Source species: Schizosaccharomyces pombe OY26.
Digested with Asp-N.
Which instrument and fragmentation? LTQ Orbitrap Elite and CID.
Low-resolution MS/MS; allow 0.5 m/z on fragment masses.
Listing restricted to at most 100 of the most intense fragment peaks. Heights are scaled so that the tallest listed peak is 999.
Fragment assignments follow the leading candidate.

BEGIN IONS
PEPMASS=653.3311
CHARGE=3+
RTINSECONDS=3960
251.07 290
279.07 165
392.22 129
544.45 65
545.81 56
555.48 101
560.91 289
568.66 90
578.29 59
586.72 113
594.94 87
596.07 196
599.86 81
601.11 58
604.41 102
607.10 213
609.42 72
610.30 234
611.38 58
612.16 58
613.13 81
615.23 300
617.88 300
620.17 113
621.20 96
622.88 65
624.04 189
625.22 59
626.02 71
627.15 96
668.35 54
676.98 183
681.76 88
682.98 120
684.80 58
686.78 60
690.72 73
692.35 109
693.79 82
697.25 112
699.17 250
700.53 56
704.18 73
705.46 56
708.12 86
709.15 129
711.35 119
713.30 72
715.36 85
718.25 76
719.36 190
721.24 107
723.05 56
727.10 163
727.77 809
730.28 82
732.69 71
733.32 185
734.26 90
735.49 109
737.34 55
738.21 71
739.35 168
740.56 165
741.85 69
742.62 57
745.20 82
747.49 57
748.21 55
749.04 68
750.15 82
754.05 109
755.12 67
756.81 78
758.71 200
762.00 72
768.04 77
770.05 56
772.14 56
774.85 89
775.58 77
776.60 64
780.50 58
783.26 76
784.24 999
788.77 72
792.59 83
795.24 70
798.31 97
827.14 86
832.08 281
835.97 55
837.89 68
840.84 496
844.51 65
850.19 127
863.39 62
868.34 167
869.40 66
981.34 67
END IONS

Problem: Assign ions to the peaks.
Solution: 610.30 -> y5 | 739.35 -> y6 | 868.34 -> y7 | 555.48 -> y9^2+ | 613.13 -> y10^2+ | 676.98 -> y11^2+ | 727.77 -> y12^2+ | 784.24 -> y13^2+ | 840.84 -> y14^2+ | 615.23 -> y15^3+ | 279.07 -> b2 | 392.22 -> b3 | 545.81 -> b9^2+ | 768.04 -> b13^2+ | 251.07 -> a2 | 611.38 -> y5 iso1 | 869.40 -> y7 iso1

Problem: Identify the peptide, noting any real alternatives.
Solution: DYLITKDKLEEGENYK
Est. probability: 99%

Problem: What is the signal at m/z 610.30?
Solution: That peak, m/z 610.30, is y5: the last 5 residues (GENYK), charge 1+.

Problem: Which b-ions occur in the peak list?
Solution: b2, b3, b9 and b13.